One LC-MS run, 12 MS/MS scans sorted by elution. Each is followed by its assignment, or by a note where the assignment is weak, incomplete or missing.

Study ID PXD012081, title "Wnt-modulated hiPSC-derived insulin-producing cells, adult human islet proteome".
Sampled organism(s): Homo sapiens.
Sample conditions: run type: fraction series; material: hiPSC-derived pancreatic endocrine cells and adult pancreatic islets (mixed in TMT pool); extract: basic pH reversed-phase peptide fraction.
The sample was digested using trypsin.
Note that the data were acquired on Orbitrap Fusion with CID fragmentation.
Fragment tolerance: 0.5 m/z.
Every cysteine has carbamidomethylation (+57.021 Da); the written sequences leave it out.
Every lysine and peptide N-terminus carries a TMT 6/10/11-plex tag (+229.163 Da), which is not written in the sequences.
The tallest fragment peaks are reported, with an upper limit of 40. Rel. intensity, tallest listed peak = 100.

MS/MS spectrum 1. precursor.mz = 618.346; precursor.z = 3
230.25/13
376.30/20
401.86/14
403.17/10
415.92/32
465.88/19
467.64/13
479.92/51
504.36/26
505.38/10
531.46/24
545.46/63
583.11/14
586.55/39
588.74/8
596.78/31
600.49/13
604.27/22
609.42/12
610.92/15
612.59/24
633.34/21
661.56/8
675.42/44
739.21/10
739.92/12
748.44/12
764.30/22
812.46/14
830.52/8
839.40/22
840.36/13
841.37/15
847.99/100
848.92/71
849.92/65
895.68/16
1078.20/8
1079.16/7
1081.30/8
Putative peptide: KNEQMMEQK
Chance of being right: 0.99
Mods: only the fixed ones
Explained peaks: {"y1 +K": 376.30, "y2 +Q": 504.36, "y3 +E": 633.34, "y4 +M": 764.30, "y5 +M": 895.68, "b3 +KNE": 830.52, "b3++": 415.92, "b4++ +Q": 479.92, "b5++ +M": 545.46, "b6++ +M": 610.92, "b7++ +E": 675.42, "b8++ +Q": 739.21, "b3-H2O": 812.46, "precursor-H2O+++": 612.59, "y2 13C": 505.38}

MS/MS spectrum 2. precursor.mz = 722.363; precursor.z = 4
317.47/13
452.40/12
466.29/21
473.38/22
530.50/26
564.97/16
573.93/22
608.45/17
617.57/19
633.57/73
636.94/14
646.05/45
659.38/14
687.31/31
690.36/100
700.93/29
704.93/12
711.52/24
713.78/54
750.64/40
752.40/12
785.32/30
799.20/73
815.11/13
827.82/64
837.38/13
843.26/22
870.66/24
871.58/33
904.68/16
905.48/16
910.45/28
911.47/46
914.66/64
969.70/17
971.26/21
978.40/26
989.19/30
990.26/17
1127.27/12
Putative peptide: ERESAEQSSGPGPSLRPQNSTTWR
Chance of being right: 0.90
Mods: only the fixed ones
Explained peaks: {"y13++": 750.64, "y14++ +P": 799.20, "y15++ +G": 827.82, "y17++ +SS": 914.66, "y18++ +Q": 978.40, "b6++": 466.29, "b7++ +Q": 530.50, "b8++ +S": 573.93, "b9++ +S": 617.57, "b10++ +G": 646.05, "b14++": 815.11, "b16+++ +LR": 633.57, "y18-H2O++": 969.70, "b5-NH3": 785.32, "y8 or b17-H2O++": 989.19}

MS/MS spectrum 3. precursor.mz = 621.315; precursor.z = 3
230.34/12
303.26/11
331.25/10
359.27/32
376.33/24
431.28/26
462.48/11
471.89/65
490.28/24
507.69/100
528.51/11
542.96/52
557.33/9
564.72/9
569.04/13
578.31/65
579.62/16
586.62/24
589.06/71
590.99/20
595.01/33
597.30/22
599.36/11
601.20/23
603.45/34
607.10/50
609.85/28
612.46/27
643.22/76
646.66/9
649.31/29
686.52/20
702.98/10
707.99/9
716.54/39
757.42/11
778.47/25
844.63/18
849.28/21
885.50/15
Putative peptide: QAGAEAQGAAEAFQQR
Chance of being right: 0.99
Mods: only the fixed ones
Explained peaks: {"y2 +QR": 303.26, "y3 +Q": 431.28, "y4 +F": 578.31, "y5 +A": 649.31, "y6 +E": 778.47, "y7 +A": 849.28, "y11++": 589.06, "b4": 557.33, "b5 +E": 686.52, "b6 +A": 757.42, "b7 +Q": 885.50, "b8++ +G": 471.89, "b9++ +A": 507.69, "b10++ +A": 542.96, "b11++ +E": 607.10, "b12++ +A": 643.22, "b13++ +F": 716.54, "b15++ +QQ": 844.63}

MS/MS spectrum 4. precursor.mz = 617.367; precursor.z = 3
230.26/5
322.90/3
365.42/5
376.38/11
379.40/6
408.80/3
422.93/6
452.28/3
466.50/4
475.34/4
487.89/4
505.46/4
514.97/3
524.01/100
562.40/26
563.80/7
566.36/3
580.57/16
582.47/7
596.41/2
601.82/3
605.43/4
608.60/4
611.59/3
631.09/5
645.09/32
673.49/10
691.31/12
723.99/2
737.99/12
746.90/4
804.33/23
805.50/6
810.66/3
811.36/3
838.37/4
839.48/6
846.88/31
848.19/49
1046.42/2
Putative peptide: KGLSSDLEGEK
Chance of being right: 0.99
Mods: only the fixed ones
Explained peaks: {"y1 +K": 376.38, "y2 +E": 505.46, "y3 +G": 562.40, "y4 +E": 691.31, "y5 +L": 804.33, "b2++ +KG": 322.90, "b3++ +L": 379.40, "b4++ +S": 422.93, "b5++ +S": 466.50, "b6++ +D": 524.01, "b7++ +L": 580.57, "b8++ +E": 645.09, "b9++ +G": 673.49, "b10++ +E": 737.99, "precursor-H2O+++": 611.59, "y5 13C": 805.50}

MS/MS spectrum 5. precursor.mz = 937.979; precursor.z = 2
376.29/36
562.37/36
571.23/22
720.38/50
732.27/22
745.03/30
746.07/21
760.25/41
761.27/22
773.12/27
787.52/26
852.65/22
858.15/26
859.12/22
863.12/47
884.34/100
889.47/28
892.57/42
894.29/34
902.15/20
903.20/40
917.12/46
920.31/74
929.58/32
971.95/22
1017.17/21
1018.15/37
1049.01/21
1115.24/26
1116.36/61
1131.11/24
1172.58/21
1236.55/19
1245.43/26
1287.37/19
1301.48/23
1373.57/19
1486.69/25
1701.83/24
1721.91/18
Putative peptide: CLQEGAEISSPAVER
Chance of being right: 0.90
Mods: only the fixed ones
Explained peaks: {"y5": 571.23, "y7 +SS": 745.03, "y8 +I": 858.15, "y11 +GAE": 1115.24, "b4": 760.25, "b7 +GAE": 1017.17, "b10-NH3": 1287.37, "a4": 732.27, "precursor-NH3++": 929.58, "b4 13C": 761.27}

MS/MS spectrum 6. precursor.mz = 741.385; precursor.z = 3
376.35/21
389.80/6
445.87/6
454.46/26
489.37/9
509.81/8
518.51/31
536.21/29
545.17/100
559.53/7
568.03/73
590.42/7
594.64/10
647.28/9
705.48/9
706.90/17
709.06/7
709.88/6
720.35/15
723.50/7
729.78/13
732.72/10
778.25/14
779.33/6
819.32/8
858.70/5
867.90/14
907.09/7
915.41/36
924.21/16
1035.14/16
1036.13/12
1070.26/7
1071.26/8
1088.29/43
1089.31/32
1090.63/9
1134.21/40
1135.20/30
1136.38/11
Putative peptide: SDTNMEQVPATNDTIK
Chance of being right: 0.99
Mods: only the fixed ones
Explained peaks: {"y1 +K": 376.35, "y2 +I": 489.37, "y3 +T": 590.42, "y4 +D": 705.48, "y5 +N": 819.32, "y8 +PAT": 1088.29, "y8++": 545.17, "y9++ +V": 594.64, "b4": 647.28, "b5 +M": 778.25, "b5++": 389.80, "b6 +E": 907.09, "b7 +Q": 1035.14, "b8 +V": 1134.21, "b8++": 568.03, "b15++": 924.21, "y8-NH3++ or y8-H2O++": 536.21, "b7 13C": 1036.13, "y8 13C": 1089.31, "b8 13C": 1135.20}

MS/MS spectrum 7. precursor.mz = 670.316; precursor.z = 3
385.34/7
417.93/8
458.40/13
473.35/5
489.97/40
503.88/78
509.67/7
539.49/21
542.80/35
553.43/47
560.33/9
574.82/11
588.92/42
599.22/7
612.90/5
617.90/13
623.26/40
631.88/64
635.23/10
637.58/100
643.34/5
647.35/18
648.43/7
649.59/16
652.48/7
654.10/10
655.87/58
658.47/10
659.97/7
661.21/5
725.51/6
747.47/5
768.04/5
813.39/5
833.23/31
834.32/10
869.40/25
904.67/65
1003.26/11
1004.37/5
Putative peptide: DFCGCHVAWSGSQLR
Chance of being right: 0.99
Mods: only the fixed ones
Explained peaks: {"y5": 560.33, "y6 +S": 647.35, "y8 +AW": 904.67, "b3 +DFC": 652.48, "b5 +GC": 869.40, "b6++ +H": 503.88, "b7++ +V": 553.43, "b8++ +A": 588.92, "b10++ +WS": 725.51, "y14++ or y7": 833.23, "y6 13C": 648.43}

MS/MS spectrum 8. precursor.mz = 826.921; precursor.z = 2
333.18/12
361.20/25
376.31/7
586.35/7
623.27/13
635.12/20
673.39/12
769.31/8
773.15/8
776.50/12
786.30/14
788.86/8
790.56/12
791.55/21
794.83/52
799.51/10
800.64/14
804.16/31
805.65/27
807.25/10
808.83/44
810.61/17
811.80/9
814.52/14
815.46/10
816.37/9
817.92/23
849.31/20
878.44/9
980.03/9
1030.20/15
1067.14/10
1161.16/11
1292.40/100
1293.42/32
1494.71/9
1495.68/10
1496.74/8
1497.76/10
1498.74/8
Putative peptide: MPQSMPEYALTR
Chance of being right: 0.99
Mods: only the fixed ones
Explained peaks: {"y5": 623.27, "y7 +PE": 849.31, "y11": 1292.40, "b1 +M": 361.20, "b3 +PQ": 586.35, "b4 +S": 673.39, "b5 +M": 804.16, "b7 +PE": 1030.20, "b5-H2O": 786.30, "a1": 333.18, "precursor-H2O++": 817.92, "y11 13C": 1293.42}

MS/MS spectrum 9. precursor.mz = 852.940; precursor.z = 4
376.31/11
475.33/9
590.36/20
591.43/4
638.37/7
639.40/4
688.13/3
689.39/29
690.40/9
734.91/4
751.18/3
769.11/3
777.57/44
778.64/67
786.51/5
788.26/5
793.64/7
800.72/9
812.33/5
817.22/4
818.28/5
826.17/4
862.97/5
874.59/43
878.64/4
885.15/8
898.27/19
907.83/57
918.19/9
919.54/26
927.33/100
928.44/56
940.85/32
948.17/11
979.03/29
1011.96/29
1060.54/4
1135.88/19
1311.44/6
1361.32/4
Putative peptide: EGHSPEGSTVTYHLLGPQEEGEGVVDVK
Chance of being right: 0.90
Mods: only the fixed ones
Explained peaks: {"y1 +K": 376.31, "y2 +V": 475.33, "y3 +D": 590.36, "y4 +V": 689.39, "y13++": 786.51, "y20+++": 800.72, "b14++": 862.97, "b15++ +L": 919.54, "b16++ +G": 948.17, "b18++ +PQ": 1060.54, "b23+++": 874.59, "b24+++ +V": 907.83, "b25+++ +V": 940.85, "b26+++ +D": 979.03, "y24-H2O+++ or y24-NH3+++": 918.19, "y3 13C": 591.43, "y4 13C": 690.40}

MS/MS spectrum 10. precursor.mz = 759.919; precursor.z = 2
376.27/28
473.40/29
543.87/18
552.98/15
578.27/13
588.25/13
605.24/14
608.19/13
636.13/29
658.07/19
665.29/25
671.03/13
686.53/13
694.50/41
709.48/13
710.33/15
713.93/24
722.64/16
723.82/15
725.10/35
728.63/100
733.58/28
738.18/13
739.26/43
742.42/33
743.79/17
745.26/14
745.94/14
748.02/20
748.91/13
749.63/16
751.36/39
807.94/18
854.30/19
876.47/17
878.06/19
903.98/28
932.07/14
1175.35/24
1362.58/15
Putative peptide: DMEYYLVK
Chance of being right: 0.65
Alternatives: DRDSANSAPK, probability 0.10
Explained peaks for the first candidate: {"y1 +K": 376.27, "b3 +DME": 605.24}

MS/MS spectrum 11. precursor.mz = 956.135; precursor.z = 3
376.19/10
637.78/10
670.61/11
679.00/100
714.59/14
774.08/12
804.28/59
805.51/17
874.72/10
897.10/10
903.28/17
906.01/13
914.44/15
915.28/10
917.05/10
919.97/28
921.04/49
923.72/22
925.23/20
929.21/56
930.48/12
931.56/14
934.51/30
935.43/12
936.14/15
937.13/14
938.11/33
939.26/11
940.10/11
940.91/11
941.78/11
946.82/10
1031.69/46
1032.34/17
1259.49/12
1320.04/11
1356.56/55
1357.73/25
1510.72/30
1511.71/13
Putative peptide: VATSTDPSCSGFAPPDFNHCLK
Chance of being right: 0.90
Mods: only the fixed ones
Explained peaks: {"y1 +K": 376.19, "y8": 1259.49, "y9 +P": 1356.56, "y9++": 679.00, "y10++ +A": 714.59, "y14++": 940.10, "y16++ +PS": 1031.69, "b13": 1510.72, "b11-H2O++": 637.78, "b6 or b14++": 804.28, "y9 13C": 1357.73, "b13 13C": 1511.71}

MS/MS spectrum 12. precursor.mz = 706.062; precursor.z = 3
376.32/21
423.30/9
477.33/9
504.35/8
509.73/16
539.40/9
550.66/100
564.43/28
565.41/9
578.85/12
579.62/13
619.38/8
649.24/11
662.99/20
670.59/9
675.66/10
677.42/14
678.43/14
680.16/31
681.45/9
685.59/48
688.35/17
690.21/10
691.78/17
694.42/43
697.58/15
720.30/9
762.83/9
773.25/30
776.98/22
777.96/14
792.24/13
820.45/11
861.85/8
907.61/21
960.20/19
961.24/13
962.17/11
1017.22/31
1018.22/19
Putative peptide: AVSAECLGPPLDISTK
Chance of being right: 0.90
Mods: only the fixed ones
Explained peaks: {"y1 +K": 376.32, "y2 +T": 477.33, "y3 +S": 564.43, "y4 +I": 677.42, "y5 +D": 792.24, "y8++ +PPL": 550.66, "y9++ +G": 578.85, "b7": 960.20, "b8 +G": 1017.22, "b11++ +PPL": 662.99, "b12++ +D": 720.30, "b13++ +I": 776.98, "b14++ +S": 820.45, "b15-H2O++": 861.85, "y3 13C": 565.41, "b7 13C": 961.24, "b8 13C": 1018.22}